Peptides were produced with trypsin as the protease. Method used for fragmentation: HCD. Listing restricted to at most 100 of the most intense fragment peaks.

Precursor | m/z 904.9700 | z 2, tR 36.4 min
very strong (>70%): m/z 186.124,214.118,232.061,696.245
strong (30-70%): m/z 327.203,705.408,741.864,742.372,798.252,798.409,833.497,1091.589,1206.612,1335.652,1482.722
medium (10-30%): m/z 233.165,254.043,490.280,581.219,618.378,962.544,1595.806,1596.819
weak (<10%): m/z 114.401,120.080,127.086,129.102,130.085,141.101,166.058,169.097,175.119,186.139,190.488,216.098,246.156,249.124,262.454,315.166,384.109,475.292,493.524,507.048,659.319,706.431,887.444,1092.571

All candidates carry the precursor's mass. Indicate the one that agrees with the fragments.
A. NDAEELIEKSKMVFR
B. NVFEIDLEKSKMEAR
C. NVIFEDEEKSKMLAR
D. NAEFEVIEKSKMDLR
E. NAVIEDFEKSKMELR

Which one? C, NVIFEDEEKSKMLAR. Matched b and y ions stand at 1 for A, 7 for B, 16 for C, 1 for D and 1 for E.

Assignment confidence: 90%
Ions assigned: 175.119 (y1); 246.156 (y2); 490.280 (y4); 618.378 (y5); 705.408 (y6); 833.497 (y7); 962.544 (y8); 1091.589 (y9); 1206.612 (y10); 1335.652 (y11); 1482.722 (y12); 741.864 (y12++); 1595.806 (y13); 798.409 (y13++); 214.118 (b2); 327.203 (b3); 659.319 (y11-H2O++); 186.124 (a2); 120.080 (F immonium); 742.372 (y12++ M+1); 1596.819 (y13 M+1)